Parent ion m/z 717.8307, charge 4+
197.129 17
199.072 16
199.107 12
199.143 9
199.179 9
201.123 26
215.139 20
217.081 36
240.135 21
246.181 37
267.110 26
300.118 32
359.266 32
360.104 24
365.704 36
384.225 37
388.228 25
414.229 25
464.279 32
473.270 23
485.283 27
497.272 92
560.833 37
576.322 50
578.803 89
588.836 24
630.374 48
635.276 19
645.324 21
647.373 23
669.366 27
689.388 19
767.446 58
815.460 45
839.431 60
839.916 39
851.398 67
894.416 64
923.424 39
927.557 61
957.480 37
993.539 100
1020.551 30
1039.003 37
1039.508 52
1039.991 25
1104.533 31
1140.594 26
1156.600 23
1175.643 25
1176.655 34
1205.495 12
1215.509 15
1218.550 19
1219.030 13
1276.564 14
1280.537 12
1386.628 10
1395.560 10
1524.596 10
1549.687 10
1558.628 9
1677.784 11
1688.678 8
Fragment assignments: 246.181 y2 +VK, 359.266 y3 +I, 630.374 y6 +GVD, 767.446 y7 +H, 384.225 y7^2, 993.539 y9 +PE, 497.272 y9^2, 1156.600 y10 +Y, 578.803 y10^2, 957.480 y16^2, 1039.003 y17^2 +Y, 1104.533 y18^2 +M, 300.118 b3-H2O, 360.104 int. EDD, 635.276 int. PEHGVD, 1039.508 y17^2 isotope
Leading candidate: TSEDDIMYHVKYDDYPEHGVDIVK [0.99]
Chemical formula: C127H186N30O44S
Precursor mass error: -0.8 ppm
Bonds covered: 9 of 23
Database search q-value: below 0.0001
From protein: E3 ubiquitin-protein ligase UHRF1 (Uhrf1, Q8VDF2)
Residues: 173-196

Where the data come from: Species: Mus musculus. Sample details: material: nuclear extract; extract: GFP-trap immunoprecipitate. Peptides were produced with trypsin as the protease. Mass spectrometer: Q Exactive HF-X. Fragmentation method: HCD.